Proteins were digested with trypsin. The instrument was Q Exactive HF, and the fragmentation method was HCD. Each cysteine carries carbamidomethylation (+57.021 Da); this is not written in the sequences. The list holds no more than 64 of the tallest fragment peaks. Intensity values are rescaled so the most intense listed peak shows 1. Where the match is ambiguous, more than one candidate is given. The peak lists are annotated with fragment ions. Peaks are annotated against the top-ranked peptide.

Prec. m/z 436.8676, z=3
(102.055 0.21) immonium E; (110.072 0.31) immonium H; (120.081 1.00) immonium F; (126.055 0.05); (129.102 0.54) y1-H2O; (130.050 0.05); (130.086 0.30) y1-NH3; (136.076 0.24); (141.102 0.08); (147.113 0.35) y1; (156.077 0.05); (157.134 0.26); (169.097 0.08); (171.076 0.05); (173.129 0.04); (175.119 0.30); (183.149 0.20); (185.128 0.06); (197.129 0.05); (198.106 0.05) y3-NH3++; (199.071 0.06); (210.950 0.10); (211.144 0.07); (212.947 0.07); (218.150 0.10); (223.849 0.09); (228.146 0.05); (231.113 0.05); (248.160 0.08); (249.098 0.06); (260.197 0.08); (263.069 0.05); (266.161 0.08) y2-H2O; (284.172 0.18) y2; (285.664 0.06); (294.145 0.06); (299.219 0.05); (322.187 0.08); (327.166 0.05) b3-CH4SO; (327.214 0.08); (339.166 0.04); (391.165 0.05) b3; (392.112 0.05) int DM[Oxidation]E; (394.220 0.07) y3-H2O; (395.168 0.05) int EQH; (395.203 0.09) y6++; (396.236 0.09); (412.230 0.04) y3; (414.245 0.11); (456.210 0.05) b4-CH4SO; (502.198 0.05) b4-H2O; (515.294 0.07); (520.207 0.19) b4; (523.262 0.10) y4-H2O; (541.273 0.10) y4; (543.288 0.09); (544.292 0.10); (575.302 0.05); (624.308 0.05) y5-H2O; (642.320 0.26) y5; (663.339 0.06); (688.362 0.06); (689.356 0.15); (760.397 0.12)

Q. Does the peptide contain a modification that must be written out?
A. Yes. Mods: oxidation on M3.

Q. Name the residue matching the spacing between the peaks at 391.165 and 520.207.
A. The spacing comes out at 129.042. That corresponds to glutamate (E), residue mass 129.043.

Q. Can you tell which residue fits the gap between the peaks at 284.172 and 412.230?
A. Subtraction gives 128.058, which matches the residue mass of glutamine (Q) (128.059).

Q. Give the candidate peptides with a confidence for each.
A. KDM[Oxidation]EFTEQHK
Conf.: 0.99

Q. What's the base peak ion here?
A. For m/z 120.081, the assignment is immonium F: the immonium ion of phenylalanine.